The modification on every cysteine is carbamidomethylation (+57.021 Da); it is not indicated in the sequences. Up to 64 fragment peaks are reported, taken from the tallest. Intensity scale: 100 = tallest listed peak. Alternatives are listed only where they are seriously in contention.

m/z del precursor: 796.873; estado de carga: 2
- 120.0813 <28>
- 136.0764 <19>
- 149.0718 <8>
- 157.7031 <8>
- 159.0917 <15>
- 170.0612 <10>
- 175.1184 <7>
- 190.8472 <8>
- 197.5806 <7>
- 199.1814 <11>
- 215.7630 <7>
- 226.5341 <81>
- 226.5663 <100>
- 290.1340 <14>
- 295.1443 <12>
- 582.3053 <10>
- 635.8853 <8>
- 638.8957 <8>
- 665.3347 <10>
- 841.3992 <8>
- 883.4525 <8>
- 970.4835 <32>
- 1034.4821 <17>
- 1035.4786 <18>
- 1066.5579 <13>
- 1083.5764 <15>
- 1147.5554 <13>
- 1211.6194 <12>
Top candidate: WMQLSAFM(ox)PFYR - 90%
Mods: oxidation on M8; Chemical formula: C76H105N17O17S2; Calculated mass: 1591.7316 Da; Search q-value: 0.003
Ion assignments: immonium F (120.0813), immonium Y (136.0764), immonium W (159.0917), y1+ (175.1184), a2+ (290.1340), y4+ (582.3053), y8-CH4SO+ (970.4835), y8+ (1034.4821), y8+ isotope (1035.4786), y9+ (1147.5554), y10-CH4SO+ (1211.6194)

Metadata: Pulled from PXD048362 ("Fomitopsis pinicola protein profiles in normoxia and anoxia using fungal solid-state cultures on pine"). The sample material stems from Fomitopsis pinicola. Protease for the digest: trypsin. The measurements were made on Orbitrap Exploris 480.